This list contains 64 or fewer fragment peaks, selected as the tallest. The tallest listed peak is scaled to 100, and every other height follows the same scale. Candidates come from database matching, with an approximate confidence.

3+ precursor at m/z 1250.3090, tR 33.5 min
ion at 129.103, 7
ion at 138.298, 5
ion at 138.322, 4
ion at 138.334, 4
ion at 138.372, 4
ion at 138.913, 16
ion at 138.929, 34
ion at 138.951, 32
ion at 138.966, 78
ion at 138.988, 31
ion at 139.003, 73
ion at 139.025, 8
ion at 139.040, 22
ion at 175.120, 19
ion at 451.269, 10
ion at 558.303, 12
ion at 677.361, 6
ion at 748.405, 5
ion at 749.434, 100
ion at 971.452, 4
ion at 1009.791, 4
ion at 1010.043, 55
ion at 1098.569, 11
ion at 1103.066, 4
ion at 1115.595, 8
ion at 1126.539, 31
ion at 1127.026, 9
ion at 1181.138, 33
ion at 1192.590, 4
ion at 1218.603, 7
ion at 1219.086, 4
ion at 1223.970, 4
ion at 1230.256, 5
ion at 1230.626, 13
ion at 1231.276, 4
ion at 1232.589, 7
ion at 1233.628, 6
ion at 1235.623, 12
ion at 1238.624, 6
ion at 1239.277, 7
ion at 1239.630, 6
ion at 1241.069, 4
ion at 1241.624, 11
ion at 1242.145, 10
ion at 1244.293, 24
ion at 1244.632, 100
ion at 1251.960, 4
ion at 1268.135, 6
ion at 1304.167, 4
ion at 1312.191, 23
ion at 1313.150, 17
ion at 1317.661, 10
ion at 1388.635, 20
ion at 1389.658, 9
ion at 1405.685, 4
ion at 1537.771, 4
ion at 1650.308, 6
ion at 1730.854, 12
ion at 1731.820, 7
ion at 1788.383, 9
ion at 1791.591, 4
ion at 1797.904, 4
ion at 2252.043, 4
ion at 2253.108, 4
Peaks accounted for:
175.120 → y1+
451.269 → y3+
677.361 → y5+
748.405 → y6+
1115.595 → y10+
558.303 → y10++
749.434 → y14++
1010.043 → y19++
1181.138 → y22++
1312.191 → y24++
1126.539 → b10+
1388.635 → b12+
1730.854 → b15+
2252.043 → b20+
1218.603 → b22++
1268.135 → b23++
1317.661 → b24++
1098.569 → y10-NH3+
1788.383 → y33-NH3++
1244.293 → p-H2O+++
1244.632 → p-NH3+++
Interpretation: RGHNFTLNADFDKVDTAAYDALVVPGGRAPEYIR, probability 0.90
PTMs: none | Calculated mass: 3747.8758 Da | Precursor error: +7.8 ppm | Bonds covered: 11 of 33 | Measured neutral mass: 3747.905 Da | Order not fixed by the main ion series: R1-D10, F11-D12, K13-D15, T16-D20, A21-L22, P25-R28, P30-E31, Y32-I33

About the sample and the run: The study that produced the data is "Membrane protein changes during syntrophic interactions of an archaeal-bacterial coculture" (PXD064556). Species in the dataset: Nitratidesulfovibrio vulgaris str. Hildenborough and Methanococcus maripaludis S2. Experimental condition: material: whole cells; medium: CCMA medium, anaerobic, 37 °C; time: stationary phase. The proteins were cleaved with trypsin. The spectra come from Orbitrap Exploris 480, and fragmentation was by HCD.